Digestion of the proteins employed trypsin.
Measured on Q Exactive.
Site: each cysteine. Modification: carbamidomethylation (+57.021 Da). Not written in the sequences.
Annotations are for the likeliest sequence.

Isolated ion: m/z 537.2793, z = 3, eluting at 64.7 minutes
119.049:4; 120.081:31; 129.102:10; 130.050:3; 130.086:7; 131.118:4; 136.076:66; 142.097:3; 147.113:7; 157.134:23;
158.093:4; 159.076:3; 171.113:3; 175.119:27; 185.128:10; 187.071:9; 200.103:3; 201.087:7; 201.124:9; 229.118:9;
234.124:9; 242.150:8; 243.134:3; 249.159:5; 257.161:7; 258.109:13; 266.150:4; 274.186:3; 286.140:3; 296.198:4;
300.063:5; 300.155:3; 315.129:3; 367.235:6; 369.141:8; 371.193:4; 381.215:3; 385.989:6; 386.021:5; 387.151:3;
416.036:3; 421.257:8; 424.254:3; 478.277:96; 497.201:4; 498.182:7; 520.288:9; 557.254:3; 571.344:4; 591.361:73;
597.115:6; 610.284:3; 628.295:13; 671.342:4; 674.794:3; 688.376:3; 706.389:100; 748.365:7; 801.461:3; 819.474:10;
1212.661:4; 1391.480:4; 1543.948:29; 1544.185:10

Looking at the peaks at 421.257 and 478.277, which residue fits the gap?
Delta = 57.020; match: glycine (G) (residue mass 57.021).

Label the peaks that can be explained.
[(175.119, "y1"), (274.186, "y2"), (421.257, "y3"), (478.277, "y4"), (591.361, "y5"), (706.389, "y6"), (819.474, "y7"), (242.150, "b2"), (628.295, "b6"), (158.093, "y1-NH3"), (257.161, "y2-NH3"), (688.376, "y6-H2O"), (801.461, "y7-H2O"), (610.284, "b6-H2O"), (159.076, "int(GE-CO)"), (171.113, "int(LG)"), (187.071, "int(GE)"), (201.087, "int(EA)"), (201.124, "int(LD-CO)"), (229.118, "int(LD)"), (258.109, "int(GEA)"), (286.140, "int(DLG)"), (315.129, "int(QGE)"), (387.151, "int(GEAE)"), (120.081, "immonium F"), (136.076, "immonium Y")]

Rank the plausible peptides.
LQGEAEYLDLGFVR (confidence 0.98)

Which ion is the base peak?
At m/z 706.389: y6, corresponding to the last 6 residues (DLGFVR), charge 1+.